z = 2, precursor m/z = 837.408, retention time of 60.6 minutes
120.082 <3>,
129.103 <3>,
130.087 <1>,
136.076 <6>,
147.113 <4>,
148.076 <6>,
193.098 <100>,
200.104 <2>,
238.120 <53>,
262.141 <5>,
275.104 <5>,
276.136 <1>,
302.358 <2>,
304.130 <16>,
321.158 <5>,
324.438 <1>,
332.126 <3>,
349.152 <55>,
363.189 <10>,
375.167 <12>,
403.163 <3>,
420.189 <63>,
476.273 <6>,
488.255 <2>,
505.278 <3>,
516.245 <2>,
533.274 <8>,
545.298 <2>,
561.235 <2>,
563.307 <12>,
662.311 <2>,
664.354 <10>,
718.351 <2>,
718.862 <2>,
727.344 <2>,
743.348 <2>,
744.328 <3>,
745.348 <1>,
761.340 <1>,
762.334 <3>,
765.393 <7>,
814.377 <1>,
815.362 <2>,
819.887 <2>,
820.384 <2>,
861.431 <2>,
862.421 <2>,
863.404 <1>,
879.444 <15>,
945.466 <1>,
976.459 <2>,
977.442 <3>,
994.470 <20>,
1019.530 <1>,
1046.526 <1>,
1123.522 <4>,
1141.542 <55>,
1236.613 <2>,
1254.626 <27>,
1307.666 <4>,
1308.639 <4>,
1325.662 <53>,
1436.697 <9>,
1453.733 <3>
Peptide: [Carbamidomethyl]-YQAIFDNTTSLTDK (0.60)
Precursor neutral mass: 1672.801 Da
What each peak is: F immonium = 120.082, y1-H2O = 129.103, y1-NH3 = 130.087, Y immonium = 136.076, y1 = 147.113, a1 = 193.098, internal QA = 200.104, y2 = 262.141, a2 = 321.158, b2-NH3 = 332.126, b2 = 349.152, y3 = 363.189, b3-NH3 = 403.163, b3 = 420.189, y4 = 476.273, a4 = 505.278, b4-NH3 = 516.245, b4 = 533.274, y5-H2O = 545.298, y5 = 563.307, y6 = 664.354, y8-H2O = 861.431, y8-NH3 = 862.421, y8 = 879.444, y9-H2O = 976.459, y9-NH3 = 977.442, y9 = 994.470, y10-H2O = 1123.522, y10 = 1141.542, y11-H2O = 1236.613, y11 = 1254.626, y12-NH3 = 1308.639, y12 = 1325.662, y13-NH3 = 1436.697, y13 = 1453.733

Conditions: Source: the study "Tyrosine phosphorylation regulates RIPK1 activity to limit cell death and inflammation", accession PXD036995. The sample derives from Homo sapiens. Sample details: strain: HEK293T; material: cells; genotype: overexpression of Flag-tagged human RIPK1; treatment: anti-Flag pull-down of Flag-RIPK1; extract: anti-Flag immunoprecipitate, in-gel tryptic digest. Protease used: trypsin. Instrument: Orbitrap Fusion, HCD.